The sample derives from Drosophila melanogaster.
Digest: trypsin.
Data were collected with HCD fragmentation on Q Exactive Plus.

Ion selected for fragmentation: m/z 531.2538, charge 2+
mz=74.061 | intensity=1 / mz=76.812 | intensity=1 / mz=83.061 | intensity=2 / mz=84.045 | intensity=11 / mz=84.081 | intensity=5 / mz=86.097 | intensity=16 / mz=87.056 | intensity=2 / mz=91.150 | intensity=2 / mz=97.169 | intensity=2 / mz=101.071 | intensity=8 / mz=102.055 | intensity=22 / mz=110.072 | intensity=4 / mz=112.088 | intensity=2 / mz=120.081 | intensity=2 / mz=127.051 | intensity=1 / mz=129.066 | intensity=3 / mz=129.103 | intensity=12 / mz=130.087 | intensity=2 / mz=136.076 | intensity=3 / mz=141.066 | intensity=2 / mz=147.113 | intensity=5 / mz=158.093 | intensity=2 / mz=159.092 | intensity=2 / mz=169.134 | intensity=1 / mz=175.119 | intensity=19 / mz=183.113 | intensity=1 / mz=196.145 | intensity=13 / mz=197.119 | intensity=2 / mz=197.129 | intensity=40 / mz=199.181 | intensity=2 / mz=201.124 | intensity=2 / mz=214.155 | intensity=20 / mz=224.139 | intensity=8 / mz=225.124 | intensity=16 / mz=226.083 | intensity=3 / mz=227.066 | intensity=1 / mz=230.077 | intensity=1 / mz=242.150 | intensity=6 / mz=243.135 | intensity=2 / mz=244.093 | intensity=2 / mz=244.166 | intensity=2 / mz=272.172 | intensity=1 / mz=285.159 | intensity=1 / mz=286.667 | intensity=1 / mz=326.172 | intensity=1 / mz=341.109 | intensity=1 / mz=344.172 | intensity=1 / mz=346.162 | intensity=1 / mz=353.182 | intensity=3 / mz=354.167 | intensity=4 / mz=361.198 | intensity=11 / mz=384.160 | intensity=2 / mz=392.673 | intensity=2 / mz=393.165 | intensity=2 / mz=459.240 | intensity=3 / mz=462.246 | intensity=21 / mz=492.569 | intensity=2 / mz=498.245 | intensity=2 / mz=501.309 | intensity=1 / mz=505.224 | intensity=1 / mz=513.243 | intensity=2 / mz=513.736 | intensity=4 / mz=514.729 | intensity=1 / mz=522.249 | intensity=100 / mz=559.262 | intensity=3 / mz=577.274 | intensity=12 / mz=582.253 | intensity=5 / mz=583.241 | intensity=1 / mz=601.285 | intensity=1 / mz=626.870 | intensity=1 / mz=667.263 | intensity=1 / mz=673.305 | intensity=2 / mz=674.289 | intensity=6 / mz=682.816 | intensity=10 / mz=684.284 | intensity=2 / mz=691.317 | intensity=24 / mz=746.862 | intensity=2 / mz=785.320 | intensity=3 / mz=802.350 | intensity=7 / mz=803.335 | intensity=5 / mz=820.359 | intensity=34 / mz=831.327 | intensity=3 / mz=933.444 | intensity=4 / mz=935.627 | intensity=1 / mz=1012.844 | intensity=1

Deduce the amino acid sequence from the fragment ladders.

The 2+ precursor at m/z 531.2538 corresponds to a neutral mass of 1060.493 Da.

Reading from the C-terminal end, the y series starts at water plus a proton (19.018):
y1 175.119: +156.101 = R
y2 361.198: +186.079 = W
y3 462.246: +101.048 = T
y4 577.274: +115.028 = D
y5 691.317: +114.043 = N
y6 820.359: +129.042 = E
y7 933.444: +113.085 = L/I
Mass difference, last y ion to MH+: 128.06 = Q

This spectrum was matched to QLENDTWR, which has a computed mass of 1060.494 Da. Note that the steps do not separate L from I.

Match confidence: 0.99
Fragment assignments:
* 175.119 = y1
* 361.198 = y2
* 462.246 = y3
* 577.274 = y4
* 691.317 = y5
* 346.162 = y5 2+
* 820.359 = y6
* 933.444 = y7
* 242.150 = b2
* 158.093 = y1-NH3
* 344.172 = y2-NH3
* 559.262 = y4-H2O
* 673.305 = y5-H2O
* 674.289 = y5-NH3
* 802.350 = y6-H2O
* 803.335 = y6-NH3
* 224.139 = b2-H2O
* 225.124 = b2-NH3
* 353.182 = b3-H2O
* 354.167 = b3-NH3
* 582.253 = b5-H2O
* 583.241 = b5-NH3
* 684.284 = b6-NH3
* 101.071 = a1
* 214.155 = a2
* 522.249 = parent-H2O 2+
* 226.083 = internal EN-H2O
* 230.077 = internal ND
* 243.135 = internal LE
* 244.093 = internal EN
* 74.061 = immonium T
* 84.045 = immonium E-H2O
* 86.097 = immonium L/I
* 87.056 = immonium N
* 102.055 = immonium E
* 112.088 = immonium R-NH3
* 159.092 = immonium W